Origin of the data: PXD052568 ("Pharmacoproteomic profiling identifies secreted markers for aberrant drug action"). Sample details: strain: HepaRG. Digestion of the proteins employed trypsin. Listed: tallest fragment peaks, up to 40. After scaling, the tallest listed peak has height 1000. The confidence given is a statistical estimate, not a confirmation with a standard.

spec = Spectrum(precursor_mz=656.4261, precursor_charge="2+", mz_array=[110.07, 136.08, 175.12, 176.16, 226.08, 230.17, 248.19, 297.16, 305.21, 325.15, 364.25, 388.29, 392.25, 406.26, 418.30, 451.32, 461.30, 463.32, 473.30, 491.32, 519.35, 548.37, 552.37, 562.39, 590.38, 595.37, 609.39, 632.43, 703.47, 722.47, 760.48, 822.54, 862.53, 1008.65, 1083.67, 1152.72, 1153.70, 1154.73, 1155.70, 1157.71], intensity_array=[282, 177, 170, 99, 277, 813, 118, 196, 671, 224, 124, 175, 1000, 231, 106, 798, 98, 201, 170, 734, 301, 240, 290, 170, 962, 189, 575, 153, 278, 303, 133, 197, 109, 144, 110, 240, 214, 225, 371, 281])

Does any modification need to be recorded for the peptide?
Yes, it is modified: a TMTpro tag on the N-terminus and a TMTpro tag on K7.

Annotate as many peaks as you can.
mz,ion
451.32,y1 +K[TMTpro]
552.37,y2 +T
609.39,y3 +G
722.47,y4 +I
392.25,b1 +[TMTpro]-S
491.32,b2 +V
590.38,b3 +V
703.47,b4 +I
473.30,b2-H2O
364.25,a1
463.32,a2
562.39,a3
305.21,tag ion

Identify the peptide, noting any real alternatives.
[TMTpro]-SVVIGTK[TMTpro] [99%]

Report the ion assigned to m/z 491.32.
m/z 491.32 is assigned as b2, that is, the first 2 residues (SV), charge 1+.

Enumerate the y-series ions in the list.
y1, y2, y3 and y4.